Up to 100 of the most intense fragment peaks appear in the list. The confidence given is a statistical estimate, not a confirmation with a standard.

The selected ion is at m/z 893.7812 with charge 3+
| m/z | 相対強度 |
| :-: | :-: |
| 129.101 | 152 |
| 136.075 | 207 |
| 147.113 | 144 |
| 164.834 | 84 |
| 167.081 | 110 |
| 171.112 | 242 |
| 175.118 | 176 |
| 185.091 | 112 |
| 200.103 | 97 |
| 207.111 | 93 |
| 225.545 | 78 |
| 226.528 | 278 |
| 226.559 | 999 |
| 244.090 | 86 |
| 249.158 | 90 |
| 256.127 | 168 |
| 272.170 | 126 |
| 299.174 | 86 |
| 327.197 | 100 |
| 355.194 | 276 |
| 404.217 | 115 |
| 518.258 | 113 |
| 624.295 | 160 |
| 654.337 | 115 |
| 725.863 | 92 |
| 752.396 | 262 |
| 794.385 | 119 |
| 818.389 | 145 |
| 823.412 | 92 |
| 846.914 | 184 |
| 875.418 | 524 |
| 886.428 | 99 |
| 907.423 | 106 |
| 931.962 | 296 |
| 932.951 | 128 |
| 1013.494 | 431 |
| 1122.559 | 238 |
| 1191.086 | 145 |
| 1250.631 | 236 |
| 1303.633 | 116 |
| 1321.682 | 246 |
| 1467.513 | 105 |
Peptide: LGEPSAVYIGGADGAAGAAEAVKGYGAEK
Probability: 0.90
Other candidates: nothing close
Modifications: none
Monoisotopic mass: 2678.3188 Da
Backbone bonds with an ion: 13 of 28
Measured neutral mass: 2678.322 Da
Interpreted peaks: 875.418 = y20 2+; 1013.494 = y22 2+; 931.962 = y21 2+; 355.194 = int(PSAV); 752.396 = y7; 1321.682 = y14; 171.112 = b2; 1122.559 = y11; 1250.631 = y13; 136.075 = immonium Y; 846.914 = y19 2+; 256.127 = int(PSA); 624.295 = y6; 129.101 = y1-H2O; 818.389 = y18 2+; 147.113 = y1; 404.217 = y4; 654.337 = b7; 518.258 = int(PSAVY); 185.091 = int(PS); 167.081 = int(PS-H2O); 200.103 = int(GAA); 244.090 = int(GAD)

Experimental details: Recorded for this sample: material: tomb wall material. Peptides were produced with trypsin as the protease. Spectrometer: Orbitrap Exploris 480.